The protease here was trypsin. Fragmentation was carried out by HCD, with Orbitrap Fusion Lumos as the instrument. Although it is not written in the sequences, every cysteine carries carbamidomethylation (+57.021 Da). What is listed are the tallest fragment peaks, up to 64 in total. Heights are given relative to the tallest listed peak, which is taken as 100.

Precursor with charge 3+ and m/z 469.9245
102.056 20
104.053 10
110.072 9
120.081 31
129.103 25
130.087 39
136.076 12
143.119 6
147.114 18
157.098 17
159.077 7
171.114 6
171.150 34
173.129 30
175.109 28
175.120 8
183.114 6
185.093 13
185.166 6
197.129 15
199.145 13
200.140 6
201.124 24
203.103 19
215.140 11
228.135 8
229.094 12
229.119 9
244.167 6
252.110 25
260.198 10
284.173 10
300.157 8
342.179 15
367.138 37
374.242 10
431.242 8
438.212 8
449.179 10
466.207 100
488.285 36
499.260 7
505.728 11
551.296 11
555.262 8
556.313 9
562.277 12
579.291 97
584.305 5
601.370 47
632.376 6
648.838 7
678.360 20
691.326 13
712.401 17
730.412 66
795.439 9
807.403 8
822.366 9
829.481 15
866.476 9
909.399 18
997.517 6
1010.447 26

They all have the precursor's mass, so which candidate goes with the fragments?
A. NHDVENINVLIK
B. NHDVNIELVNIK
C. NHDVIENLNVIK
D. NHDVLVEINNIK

D, namely NHDVLVEINNIK. Tally of matched b and y ions: 6 for A, 7 for B, 8 for C and 13 for D.

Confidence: 99%
Explained peaks: {"102.056": "immonium E", "110.072": "immonium H", "129.103": "y1-H2O", "130.087": "y1-NH3", "147.114": "y1", "200.140": "internal IN-CO", "201.124": "internal VE-CO", "228.135": "internal IN", "229.094": "internal NN", "229.119": "internal VE", "252.110": "b2", "260.198": "y2", "342.179": "internal INN", "367.138": "b3", "374.242": "y3", "438.212": "a4", "449.179": "b4-NH3", "466.207": "b4", "488.285": "y4", "551.296": "a5", "579.291": "b5", "601.370": "y5", "678.360": "b6", "712.401": "y6-H2O", "730.412": "y6", "807.403": "b7", "829.481": "y7"}